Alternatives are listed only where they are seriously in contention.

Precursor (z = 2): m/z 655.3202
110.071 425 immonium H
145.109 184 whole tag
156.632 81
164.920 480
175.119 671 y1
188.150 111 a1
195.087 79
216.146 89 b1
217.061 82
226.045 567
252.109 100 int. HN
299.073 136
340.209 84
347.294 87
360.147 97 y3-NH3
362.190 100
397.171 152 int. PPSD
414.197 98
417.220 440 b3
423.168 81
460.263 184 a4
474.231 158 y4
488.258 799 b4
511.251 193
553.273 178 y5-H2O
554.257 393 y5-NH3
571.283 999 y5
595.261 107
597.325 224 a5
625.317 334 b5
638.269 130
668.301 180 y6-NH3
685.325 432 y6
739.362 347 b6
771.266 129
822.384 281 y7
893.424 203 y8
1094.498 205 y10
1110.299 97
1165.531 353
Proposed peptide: [+144.1021]-ASNAHNPPSDR, 99%
Modified residues: an iTRAQ 4-plex tag on the N-terminus; Chemical formula: C50[13C]3H84N19[15N]O19; Error: -2.6 ppm; Explained intensity: 71%; Cleavages seen: 7 of 10; Protein match: Monocarboxylate transporter 2 (Slc16a7, O70451); Species: Mus musculus; Order not fixed by the main ion series: S2-N3, P8-D10

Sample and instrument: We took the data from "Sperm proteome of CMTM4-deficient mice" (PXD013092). Source organism: Mus musculus. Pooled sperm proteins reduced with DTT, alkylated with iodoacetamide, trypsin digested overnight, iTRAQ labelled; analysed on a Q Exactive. Conditions of this sample: material: sperm; itraq mix: Cmtm4 knockout and wild type. Peptides were produced with trypsin as the protease. Acquisition was done on Q Exactive.